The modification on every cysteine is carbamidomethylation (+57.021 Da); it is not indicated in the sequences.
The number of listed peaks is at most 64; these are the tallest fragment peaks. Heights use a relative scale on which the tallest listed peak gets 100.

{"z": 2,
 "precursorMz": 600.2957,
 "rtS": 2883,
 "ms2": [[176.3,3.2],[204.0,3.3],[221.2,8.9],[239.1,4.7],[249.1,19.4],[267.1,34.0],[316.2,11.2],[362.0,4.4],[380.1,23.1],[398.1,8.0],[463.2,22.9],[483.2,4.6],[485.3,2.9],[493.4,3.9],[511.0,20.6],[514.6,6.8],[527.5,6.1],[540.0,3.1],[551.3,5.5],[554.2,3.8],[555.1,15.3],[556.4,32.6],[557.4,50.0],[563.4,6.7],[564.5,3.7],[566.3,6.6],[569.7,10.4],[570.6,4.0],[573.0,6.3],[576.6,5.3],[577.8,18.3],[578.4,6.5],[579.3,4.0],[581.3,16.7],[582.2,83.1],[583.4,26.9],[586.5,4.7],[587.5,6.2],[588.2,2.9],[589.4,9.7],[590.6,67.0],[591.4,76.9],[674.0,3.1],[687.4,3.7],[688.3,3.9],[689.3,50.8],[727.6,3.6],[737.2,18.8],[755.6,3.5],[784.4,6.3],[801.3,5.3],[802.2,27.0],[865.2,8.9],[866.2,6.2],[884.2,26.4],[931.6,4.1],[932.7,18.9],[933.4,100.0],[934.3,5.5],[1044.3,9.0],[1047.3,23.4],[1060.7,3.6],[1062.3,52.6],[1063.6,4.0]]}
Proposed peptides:
  HEMLPEFYK[Label:13C(6)] | 0.99
Error: -1.6 ppm | Bonds covered: 7 of 8 | From protein: Cullin-associated NEDD8-dissociated protein 1 (Cand1, Q6ZQ38) | Protein's organism: Mus musculus | Precursor neutral mass: 1198.577 Da | Stretches of unproven order: P5-E6
What each peak is: 933.4 is y7, 591.4 is prec-H2O^2, 1062.3 is y8, 689.3 is y5, 267.1 is b2, 802.2 is y6, 884.2 is b7, 1047.3 is b8, 380.1 is b3-H2O, 463.2 is y3, 511.0 is b4, 249.1 is b2-H2O, 737.2 is b6, 316.2 is y2, 1044.3 is y8-H2O, 398.1 is b3, 784.4 is y6-H2O, 934.3 is y7+i, 239.1 is a2, 483.2 is a4

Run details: Organism of origin: Mus musculus. Recorded for this sample: strain: TtT/GF; material: cultured cells; silac mix: vehicle (light) and TGFβ (heavy); fraction: fraction 7. Cleavage enzyme: trypsin. The spectra were recorded on LTQ Orbitrap. Fragment masses are of low resolution, good to about 0.5 m/z.